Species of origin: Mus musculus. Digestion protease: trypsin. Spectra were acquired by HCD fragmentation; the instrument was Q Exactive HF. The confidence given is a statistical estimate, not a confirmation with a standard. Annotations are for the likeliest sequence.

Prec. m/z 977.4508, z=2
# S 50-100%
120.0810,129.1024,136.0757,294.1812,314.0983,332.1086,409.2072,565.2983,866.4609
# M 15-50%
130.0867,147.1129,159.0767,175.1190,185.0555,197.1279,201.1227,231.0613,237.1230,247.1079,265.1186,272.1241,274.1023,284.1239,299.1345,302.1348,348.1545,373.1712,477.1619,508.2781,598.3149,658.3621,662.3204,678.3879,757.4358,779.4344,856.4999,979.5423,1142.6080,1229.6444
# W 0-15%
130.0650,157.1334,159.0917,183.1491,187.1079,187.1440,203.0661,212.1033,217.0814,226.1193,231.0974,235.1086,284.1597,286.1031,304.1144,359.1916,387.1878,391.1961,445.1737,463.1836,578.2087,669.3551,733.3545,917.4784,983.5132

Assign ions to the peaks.
147.1129 = y1, 294.1812 = y2, 409.2072 = y3, 508.2781 = y4, 565.2983 = y5, 678.3879 = y6, 779.4344 = y7, 866.4609 = y8, 979.5423 = y9, 1142.6080 = y10, 1229.6444 = y11, 231.0613 = b2, 332.1086 = b3, 129.1024 = y1-H2O, 130.0867 = y1-NH3, 391.1961 = y3-H2O, 314.0983 = b3-H2O, 477.1619 = b4-H2O, 578.2087 = b5-H2O, 203.0661 = a2, 304.1144 = a3, 201.1227 = int IS, 217.0814 = int DT, 231.0974 = int TE, 237.1230 = int TY-CO, 247.1079 = int TY-H2O, 265.1186 = int TY, 272.1241 = int GVD, 359.1916 = int STIG, 120.0810 = imm F, 136.0757 = imm Y

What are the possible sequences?
DDTYTESYISTIGVDFK [99%]